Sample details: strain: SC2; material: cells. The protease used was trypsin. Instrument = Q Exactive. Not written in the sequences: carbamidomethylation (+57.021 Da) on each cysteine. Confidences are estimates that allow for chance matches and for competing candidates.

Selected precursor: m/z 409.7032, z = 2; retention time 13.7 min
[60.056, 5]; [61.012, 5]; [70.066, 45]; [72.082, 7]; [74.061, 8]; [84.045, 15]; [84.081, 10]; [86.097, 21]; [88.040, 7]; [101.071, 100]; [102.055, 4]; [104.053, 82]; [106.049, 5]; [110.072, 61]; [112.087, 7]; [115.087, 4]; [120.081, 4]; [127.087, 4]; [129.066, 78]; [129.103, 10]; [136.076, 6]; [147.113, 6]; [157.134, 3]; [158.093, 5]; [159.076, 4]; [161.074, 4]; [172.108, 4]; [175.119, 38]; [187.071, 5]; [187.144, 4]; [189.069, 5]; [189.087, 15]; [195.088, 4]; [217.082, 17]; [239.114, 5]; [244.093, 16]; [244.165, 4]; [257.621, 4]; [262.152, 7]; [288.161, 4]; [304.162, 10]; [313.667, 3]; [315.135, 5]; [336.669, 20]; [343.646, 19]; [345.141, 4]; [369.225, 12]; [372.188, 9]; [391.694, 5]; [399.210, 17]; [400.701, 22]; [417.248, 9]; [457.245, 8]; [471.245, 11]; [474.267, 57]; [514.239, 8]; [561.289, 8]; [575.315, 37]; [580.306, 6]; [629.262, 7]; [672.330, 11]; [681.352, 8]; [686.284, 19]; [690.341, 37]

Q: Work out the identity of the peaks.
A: y1+ +R = 175.119; y2+ +E = 304.162; y3+ +I = 417.248; y4+ +G = 474.267; y5+ +T = 575.315; y5++ = 288.161; y6+ +D = 690.341; b2+ +GA = 129.066; b3+ +D = 244.093; b4+ +T = 345.141; y1-NH3+ = 158.093; y4-NH3+ = 457.245; y6-H2O+ = 672.330; y6-H2O++ = 336.669; y7-H2O++ = 372.188; a2+ = 101.071; precursor-H2O++ = 400.701; int(TG) = 159.076; int(AD) = 187.071; int(DT-CO) = 189.087; int(DT) = 217.082; immonium T = 74.061; immonium E-H2O = 84.045; immonium L/I = 86.097; immonium D = 88.040; immonium E = 102.055; immonium R-NH3 = 112.087

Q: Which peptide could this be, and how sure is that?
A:
1. GADTGIER (almost certain, 99%)

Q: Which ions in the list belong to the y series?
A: y1, y2, y3, y4, y5 and y6.

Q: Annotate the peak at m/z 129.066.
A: mz=129.066; ion=b2+; description=the first 2 residues (GA), charge 1+